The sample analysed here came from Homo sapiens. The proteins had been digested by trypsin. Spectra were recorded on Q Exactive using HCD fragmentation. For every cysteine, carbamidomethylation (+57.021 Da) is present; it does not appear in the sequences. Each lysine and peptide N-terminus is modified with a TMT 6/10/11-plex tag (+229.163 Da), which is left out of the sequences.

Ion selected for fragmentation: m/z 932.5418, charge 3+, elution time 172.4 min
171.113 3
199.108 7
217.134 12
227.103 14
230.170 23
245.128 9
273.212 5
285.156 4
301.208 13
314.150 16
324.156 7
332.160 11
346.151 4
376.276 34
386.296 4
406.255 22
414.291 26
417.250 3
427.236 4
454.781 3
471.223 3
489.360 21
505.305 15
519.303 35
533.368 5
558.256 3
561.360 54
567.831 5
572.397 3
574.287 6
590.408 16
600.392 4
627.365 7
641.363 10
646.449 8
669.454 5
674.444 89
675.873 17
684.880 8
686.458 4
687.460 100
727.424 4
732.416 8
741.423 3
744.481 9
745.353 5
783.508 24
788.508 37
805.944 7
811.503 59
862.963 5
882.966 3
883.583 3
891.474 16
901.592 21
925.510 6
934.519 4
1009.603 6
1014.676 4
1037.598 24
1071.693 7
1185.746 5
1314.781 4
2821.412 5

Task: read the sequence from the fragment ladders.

The 3+ precursor at m/z 932.5418 corresponds to a neutral mass of 2794.604 Da.

Reading the y ions from the C-terminus, with water plus a proton (19.018) as the start:
y1 376.276: +357.258 = K(+229.16)
y2 489.360: +113.084 = L/I
y3 590.408: +101.048 = T
y4 687.460: +97.052 = P
y5 788.508: +101.048 = T
y6 901.592: +113.084 = L/I
y7 1014.676: +113.084 = L/I
y8 1071.693: +57.017 = G
y9 1185.746: +114.053 = N
y10 1314.781: +129.035 = E
Final y -> MH+: 1480.83 = an unassigned stretch

b series, reading in from the N-terminus, initial value a proton (1.007):
b1 301.208: +300.201 = A with the terminal +229.16
b2 414.291: +113.083 = L/I
b3 561.360: +147.069 = F
b4 674.444: +113.084 = L/I
b5 811.503: +137.059 = H
b7 1037.598: +226.095 = tentatively E + P, order unknown

Joining the ladders at b 1037.598 and y 1314.781: 444.24 = an unassigned stretch

Reading, N- to C-terminus: ALFLH(226.095 Da)(444.24 Da)ENGLLTPTLK (unresolved stretches are given as masses). L is written for L/I.

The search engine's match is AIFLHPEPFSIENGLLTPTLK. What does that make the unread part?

The gap of 226.095 is PE, calculated 226.095.
The gap of 444.24 is PFSI, calculated 444.237.
The whole peptide comes to 2794.604 Da, against 2794.604 measured.

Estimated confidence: 99%
Peak labels: 171.11 -> GL internal, 199.11 -> TP internal, 217.13 -> PF-CO internal, 227.10 -> PE internal, 230.17 -> tag ion, 245.13 -> PF internal, 273.21 -> a1, 285.16 -> NGL internal, 301.21 -> b1, 314.15 -> PFS-H2O internal, 324.16 -> PEP internal, 332.16 -> PFS internal, 376.28 -> y1, 386.30 -> a2, 406.26 -> b5^2+, 414.29 -> b2, 454.78 -> b6^2+, 471.22 -> PEPF internal, 489.36 -> y2, 519.30 -> b7^2+, 533.37 -> a3, 558.26 -> PEPFS internal, 561.36 -> b3, 567.83 -> b8^2+, 572.40 -> y3-H2O, 574.29 -> PFSIE internal, 590.41 -> y3, 641.36 -> b9^2+, 646.45 -> a4, 669.45 -> y4-H2O, 674.44 -> b4, 675.87 -> b10-H2O^2+, 684.88 -> b10^2+, 687.46 -> y4, 732.42 -> b11-H2O^2+, 741.42 -> b11^2+, 783.51 -> a5, 788.51 -> y5, 805.94 -> b12^2+, 811.50 -> b5, 862.96 -> b13^2+, 882.97 -> b14-NH3^2+, 883.58 -> y6-H2O, 891.47 -> b14^2+, 901.59 -> y6, 1009.60 -> a7, 1014.68 -> y7, 1037.60 -> b7, 1071.69 -> y8, 1185.75 -> y9, 1314.78 -> y10